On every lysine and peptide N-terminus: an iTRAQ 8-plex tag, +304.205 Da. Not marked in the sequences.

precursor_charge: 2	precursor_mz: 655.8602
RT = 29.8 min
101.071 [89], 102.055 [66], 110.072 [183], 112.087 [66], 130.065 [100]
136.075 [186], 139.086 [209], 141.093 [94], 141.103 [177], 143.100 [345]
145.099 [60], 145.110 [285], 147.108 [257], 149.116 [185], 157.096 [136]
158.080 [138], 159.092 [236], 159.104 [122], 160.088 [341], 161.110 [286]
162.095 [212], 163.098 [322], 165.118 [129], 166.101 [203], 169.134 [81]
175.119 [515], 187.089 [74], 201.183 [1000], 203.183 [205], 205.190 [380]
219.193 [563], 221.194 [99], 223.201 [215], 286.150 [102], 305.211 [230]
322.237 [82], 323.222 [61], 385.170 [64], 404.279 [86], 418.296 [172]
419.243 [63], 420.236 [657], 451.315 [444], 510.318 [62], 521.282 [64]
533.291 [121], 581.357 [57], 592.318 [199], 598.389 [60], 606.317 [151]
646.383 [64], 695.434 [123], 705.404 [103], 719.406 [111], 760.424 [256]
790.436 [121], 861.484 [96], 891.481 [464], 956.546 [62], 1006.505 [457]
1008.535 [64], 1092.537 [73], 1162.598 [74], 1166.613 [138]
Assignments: y1 +R = 175.119; y4 +AFQ = 521.282; y5 +A = 592.318; y6 +I = 705.404; y7 +W = 891.481; b1 +D = 420.236; b2 +W = 606.317; b3 +I = 719.406; b4 +A = 790.436; b5 +A = 861.484; b6 +F = 1008.535; y2-NH3 = 286.150; imm(Q) = 101.071; imm(R-NH3) = 112.087; imm(W) = 159.092; tag ion = 305.211
Ranked matches:
#1 DWIAAFQR: 0.99
Precursor error: -2.1 ppm
Intensity explained: 26%
Bonds covered: 7 of 7
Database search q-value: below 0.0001
Measured neutral mass: 1309.706 Da
Residues the ladder does not order: none
Likely co-fragmented peptide: NNLNPVWEPFK, 3+, precursor 656.04. Ions: y1 = 451.315; y2 = 598.389; b3 = 646.383; y3 = 695.434; b4 = 760.424; b6 = 956.546

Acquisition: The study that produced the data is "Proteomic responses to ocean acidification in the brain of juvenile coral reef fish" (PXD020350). Source species: Acanthochromis polyacanthus. Experimental condition: material: whole brain; time: juvenile, 5 weeks old; extract: protein, tryptic peptides, SCX fractionated; mixed channels: control and elevated CO2 (short-term, long-term, inter-generational) for sensitive and tolerant parental phenotypes. Proteolysis was carried out with trypsin. The instrument used was Q Exactive HF.